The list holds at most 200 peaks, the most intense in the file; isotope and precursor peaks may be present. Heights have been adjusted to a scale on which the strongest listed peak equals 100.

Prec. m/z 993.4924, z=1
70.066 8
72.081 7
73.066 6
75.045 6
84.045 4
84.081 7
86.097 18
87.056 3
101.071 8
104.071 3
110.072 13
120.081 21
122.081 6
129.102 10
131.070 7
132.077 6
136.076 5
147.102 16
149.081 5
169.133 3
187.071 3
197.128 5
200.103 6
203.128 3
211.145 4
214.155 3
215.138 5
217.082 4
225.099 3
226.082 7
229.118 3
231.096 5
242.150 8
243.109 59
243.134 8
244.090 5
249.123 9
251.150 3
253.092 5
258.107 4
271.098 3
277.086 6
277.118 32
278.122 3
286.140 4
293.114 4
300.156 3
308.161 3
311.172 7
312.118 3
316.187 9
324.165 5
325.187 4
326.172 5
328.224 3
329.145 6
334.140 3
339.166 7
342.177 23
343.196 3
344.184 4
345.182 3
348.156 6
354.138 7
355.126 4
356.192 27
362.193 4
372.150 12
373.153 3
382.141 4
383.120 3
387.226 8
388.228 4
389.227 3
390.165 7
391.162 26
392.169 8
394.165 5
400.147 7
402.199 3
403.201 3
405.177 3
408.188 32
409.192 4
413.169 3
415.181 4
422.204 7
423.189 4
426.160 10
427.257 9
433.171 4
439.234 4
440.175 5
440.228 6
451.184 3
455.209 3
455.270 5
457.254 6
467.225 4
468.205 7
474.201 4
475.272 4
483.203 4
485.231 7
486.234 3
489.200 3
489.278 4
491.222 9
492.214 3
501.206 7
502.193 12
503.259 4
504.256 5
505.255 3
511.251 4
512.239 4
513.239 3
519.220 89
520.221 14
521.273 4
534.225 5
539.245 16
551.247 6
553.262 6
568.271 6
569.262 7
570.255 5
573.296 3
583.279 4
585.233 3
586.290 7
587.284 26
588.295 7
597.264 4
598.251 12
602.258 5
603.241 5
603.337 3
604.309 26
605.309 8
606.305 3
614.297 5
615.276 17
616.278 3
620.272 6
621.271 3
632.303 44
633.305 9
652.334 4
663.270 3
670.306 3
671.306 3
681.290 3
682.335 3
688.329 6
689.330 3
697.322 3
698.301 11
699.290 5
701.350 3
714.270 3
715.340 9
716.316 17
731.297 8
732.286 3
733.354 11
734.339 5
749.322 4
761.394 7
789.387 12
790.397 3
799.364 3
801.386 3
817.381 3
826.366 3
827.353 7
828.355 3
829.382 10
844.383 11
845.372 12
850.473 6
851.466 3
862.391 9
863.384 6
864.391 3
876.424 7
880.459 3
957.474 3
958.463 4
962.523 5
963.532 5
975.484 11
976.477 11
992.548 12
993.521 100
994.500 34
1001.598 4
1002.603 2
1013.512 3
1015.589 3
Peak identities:
- 362.193: y3
- 475.272: y4
- 603.337: y5
- 277.118: b2
- 391.162: b3
- 519.220: b4
- 632.303: b5
- 733.354: b6
- 862.391: b7
- 243.134: y2-H2O
- 344.184: y3-H2O
- 829.382: y7-NH3
- 501.206: b4-H2O
- 502.193: b4-NH3
- 614.297: b5-H2O
- 615.276: b5-NH3
- 715.340: b6-H2O
- 716.316: b6-NH3
- 844.383: b7-H2O
- 845.372: b7-NH3
- 249.123: a2
- 491.222: a4
- 604.309: a5
- 975.484: prec-H2O
- 976.477: prec-NH3
- 325.187: int. QIT-H2O
- 343.196: int. QIT
- 354.138: int. ENQ-H2O
- 356.192: int. NQI
- 372.150: int. ENQ
- 84.045: imm E-H2O
- 86.097: imm L/I
- 87.056: imm N
- 101.071: imm Q
- 120.081: imm F
- 278.122: b2 iso1
- 373.153: int. ENQ iso1
- 392.169: b3 iso1
- 520.221: b4 iso1
- 605.309: a5 iso1
- 616.278: b5-NH3 iso1
- 633.305: b5 iso1
Best match: FENQITEL
Match probability: 99%
Mods: none
Elemental formula: C44H68N10O16
Theoretical neutral mass: 992.4815 Da
Precursor mass error: +3.7 ppm
Matched intensity: 35%
Bond coverage: 6 of 7
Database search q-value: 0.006
Source protein: CDK5 regulatory subunit-associated protein 2 (CDK5RAP2, Q96SN8)
Location: 63-70
Observed mass: 992.485 Da

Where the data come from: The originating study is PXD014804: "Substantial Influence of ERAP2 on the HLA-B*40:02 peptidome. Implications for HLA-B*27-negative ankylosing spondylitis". The sample material stems from Homo sapiens. Experimental condition: strain: HMy2.C1R transfected with HLA-B*40:02; material: B lymphoblastoid cells; extract: HLA class I-bound peptides (W6/32 immunoaffinity, acid elution). Prep note: protease digestion skipped. Instrument: Q Exactive; fragmentation: HCD.